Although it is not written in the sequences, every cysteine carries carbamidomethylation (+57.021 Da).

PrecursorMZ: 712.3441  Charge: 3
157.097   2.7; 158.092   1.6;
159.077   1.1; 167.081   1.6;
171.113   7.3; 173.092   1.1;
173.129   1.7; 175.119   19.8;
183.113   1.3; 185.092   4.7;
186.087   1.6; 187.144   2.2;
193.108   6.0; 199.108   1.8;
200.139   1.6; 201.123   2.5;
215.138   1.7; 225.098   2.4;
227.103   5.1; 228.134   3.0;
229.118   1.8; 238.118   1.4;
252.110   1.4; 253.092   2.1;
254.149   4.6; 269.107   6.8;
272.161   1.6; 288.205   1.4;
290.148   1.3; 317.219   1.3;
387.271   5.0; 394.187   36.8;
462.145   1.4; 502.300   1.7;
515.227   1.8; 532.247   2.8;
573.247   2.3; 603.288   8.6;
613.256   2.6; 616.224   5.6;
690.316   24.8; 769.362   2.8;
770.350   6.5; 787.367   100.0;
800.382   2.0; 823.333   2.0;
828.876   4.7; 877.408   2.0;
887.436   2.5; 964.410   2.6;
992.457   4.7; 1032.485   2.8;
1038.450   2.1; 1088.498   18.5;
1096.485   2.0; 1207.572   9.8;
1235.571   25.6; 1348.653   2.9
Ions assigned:
- y1, 175.119
- y2, 290.148
- y4, 532.247
- y5, 603.288
- y6, 690.316
- y7, 787.367
- y7++, 394.187
- b2, 171.113
- b3, 272.161
- b8, 887.436
- b11, 1088.498
- b12, 1235.571
- b13, 1348.653
- y1-NH3, 158.092
- y4-NH3, 515.227
- y7-H2O, 769.362
- y7-NH3, 770.350
- b3-H2O, 254.149
- a12, 1207.572
- internal PS-CO, 157.097
- internal SA, 159.077
- internal PS-H2O, 167.081
- internal AT, 173.092
- internal PS, 185.092
- internal AN, 186.087
- internal TL-CO, 187.144
- internal TL, 215.138
- internal HS, 225.098
- internal DH, 253.092
- internal PSANQD, 613.256
Likeliest peptide: VATLYDHSSGGFIPSANQDR - 99%
PTMs: none; Chemical formula: C92H139N27O32; Calculated mass: 2134.0079 Da; Share of listed intensity explained: 80%; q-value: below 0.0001; Organism: Ruegeria pomeroyi; Measured neutral mass: 2134.010 Da

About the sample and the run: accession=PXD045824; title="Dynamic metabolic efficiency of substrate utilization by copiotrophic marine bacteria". Species listed for the study: Alteromonas macleodii and Ruegeria pomeroyi DSS-3. The enzyme used for digestion was trypsin. The data come from Orbitrap Fusion.